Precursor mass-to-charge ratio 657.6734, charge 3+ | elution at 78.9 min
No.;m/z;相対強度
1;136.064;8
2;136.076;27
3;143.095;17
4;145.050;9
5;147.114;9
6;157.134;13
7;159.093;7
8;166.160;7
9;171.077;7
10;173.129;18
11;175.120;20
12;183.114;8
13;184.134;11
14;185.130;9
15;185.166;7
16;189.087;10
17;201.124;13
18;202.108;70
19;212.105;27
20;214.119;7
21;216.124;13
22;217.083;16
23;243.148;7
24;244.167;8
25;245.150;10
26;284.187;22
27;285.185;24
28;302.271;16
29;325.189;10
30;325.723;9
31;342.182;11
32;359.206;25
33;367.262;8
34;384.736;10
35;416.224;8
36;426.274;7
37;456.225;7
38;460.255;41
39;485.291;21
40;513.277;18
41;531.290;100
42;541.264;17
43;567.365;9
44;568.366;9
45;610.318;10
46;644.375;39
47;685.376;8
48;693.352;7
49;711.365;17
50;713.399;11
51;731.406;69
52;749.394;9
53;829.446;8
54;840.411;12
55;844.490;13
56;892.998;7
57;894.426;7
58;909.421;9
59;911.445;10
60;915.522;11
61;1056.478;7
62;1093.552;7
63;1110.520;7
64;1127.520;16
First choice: TN[+0.9840]PNLGLDTEALSLATPSR
Reliability: highly likely
Alternatives: none found
Modifications: deamidation on N2 | Chemical formula: C83H139N23O32 | Theoretical neutral mass: 1969.9956 Da | Precursor error: +1.4 ppm | Explained intensity: 57% | Bonds covered: 12 of 18 | Protein match: Photosystem II extrinsic protein V (psbV, D1J771) | Residues the ladder does not order: T1-N2, N4-L5, G6-L7, D8-E10, P17-S18
Ions assigned: 157.134 is internal AL-CO, 173.129 is internal LS-CO, 175.120 is y1, 183.114 is internal LS-H2O, 185.130 is internal AL, 189.087 is a2, 201.124 is internal LS, 212.105 is internal PN, 217.083 is b2, 325.189 is internal PNL, 342.182 is y3-NH3, 359.206 is y3, 460.255 is y4, 513.277 is y5-H2O, 531.290 is y5, 541.264 is b5, 610.318 is internal PNLGLD, 644.375 is y6, 693.352 is b7-H2O, 711.365 is b7, 713.399 is y7-H2O, 731.406 is y7, 829.446 is y16(2+), 844.490 is y8, 909.421 is b9-H2O, 915.522 is y9, 1056.478 is b10, 1127.520 is b11

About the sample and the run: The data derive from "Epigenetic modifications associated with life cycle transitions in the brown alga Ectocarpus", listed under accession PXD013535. This sample is of Ectocarpus siliculosus origin. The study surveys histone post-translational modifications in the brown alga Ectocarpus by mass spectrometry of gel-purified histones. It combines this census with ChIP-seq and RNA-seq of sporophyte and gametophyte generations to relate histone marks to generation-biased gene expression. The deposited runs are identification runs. Experimental condition: strain: Ec32; material: histones from isolated nuclei; extract: acid-extracted histones, SDS-PAGE gel band, protease digest. The enzyme used for digestion was trypsin. Acquisition details: instrument Q Exactive HF-X, fragmentation HCD.